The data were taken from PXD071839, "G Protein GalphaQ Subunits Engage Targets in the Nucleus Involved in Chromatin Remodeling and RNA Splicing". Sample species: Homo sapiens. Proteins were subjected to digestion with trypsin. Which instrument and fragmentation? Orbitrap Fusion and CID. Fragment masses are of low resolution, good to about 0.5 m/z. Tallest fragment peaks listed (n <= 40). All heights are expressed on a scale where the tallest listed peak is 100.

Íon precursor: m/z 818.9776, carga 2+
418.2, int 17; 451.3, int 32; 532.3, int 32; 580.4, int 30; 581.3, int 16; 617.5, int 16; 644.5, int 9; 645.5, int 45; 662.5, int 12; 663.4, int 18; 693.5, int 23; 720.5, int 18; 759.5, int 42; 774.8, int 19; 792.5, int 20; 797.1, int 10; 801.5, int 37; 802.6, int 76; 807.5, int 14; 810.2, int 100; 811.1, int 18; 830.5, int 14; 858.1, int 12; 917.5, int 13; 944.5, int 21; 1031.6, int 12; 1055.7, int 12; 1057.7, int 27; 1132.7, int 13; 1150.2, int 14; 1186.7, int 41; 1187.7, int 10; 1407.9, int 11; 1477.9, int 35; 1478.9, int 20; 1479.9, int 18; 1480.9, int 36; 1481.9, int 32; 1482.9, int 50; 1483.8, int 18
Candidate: [TMTpro]-SLTNSHLEK[TMTpro] (near certain)
Precursor mass error: -2.1 ppm | Share of listed intensity explained: 36% | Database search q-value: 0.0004 | Organism: Homo sapiens | Measured neutral mass: 1635.941 Da
Explained peaks: y1 (451.3) | y2 (580.4) | y3 (693.5) | b4 (720.5) | b5 (807.5) | precursor-H2O++ (810.2) | y4 (830.5) | y5 (917.5) | b6 (944.5) | y6 (1031.6) | b7 (1057.7) | y7 (1132.7) | b8 (1186.7) | b8 13C (1187.7)